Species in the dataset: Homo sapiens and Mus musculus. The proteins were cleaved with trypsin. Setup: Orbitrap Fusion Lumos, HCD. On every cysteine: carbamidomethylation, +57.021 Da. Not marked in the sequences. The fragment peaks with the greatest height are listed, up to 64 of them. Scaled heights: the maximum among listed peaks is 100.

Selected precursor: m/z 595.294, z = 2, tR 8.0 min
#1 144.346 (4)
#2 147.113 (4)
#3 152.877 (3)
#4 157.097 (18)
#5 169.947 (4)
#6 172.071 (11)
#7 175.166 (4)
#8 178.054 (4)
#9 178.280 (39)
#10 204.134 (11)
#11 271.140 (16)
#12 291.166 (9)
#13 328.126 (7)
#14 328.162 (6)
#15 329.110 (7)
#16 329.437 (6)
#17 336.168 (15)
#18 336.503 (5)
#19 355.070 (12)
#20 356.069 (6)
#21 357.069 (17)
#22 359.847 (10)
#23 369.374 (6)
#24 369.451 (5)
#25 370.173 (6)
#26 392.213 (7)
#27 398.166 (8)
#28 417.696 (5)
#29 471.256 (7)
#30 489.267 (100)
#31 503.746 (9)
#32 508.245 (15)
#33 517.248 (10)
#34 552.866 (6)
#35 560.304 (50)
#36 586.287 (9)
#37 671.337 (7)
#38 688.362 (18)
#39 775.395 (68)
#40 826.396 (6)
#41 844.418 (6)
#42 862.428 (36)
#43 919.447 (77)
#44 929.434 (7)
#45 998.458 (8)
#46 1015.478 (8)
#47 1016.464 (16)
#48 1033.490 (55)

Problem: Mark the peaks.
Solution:
  147.113 y1 +K
  204.134 y2 +G
  291.166 y3 +S
  392.213 y4 +T
  489.267 y5 +P
  560.304 y6 +A
  688.362 y7 +Q
  775.395 y8 +S
  862.428 y9 +S
  919.447 y10 +G
  1033.490 y11 +N
  517.248 y11²⁺
  157.097 b2 +GV
  271.140 b3 +N
  328.162 b4 +G
  471.256 y5-H2O
  671.337 y7-NH3
  336.168 y7-NH3²⁺
  844.418 y9-H2O
  1015.478 y11-H2O
  1016.464 y11-NH3
  508.245 y11-H2O²⁺
  398.166 b5-NH3
  586.287 precursor-H2O²⁺
  172.071 int NG

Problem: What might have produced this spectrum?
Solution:
- GVNGSSQAPTSGK: very strong

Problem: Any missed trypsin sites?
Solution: Count: 0.

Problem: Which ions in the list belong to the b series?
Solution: b2, b3 and b4.

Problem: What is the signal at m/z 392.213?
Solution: You are looking at y4 at m/z 392.213, which corresponds to the last 4 residues (TSGK), charge 1+.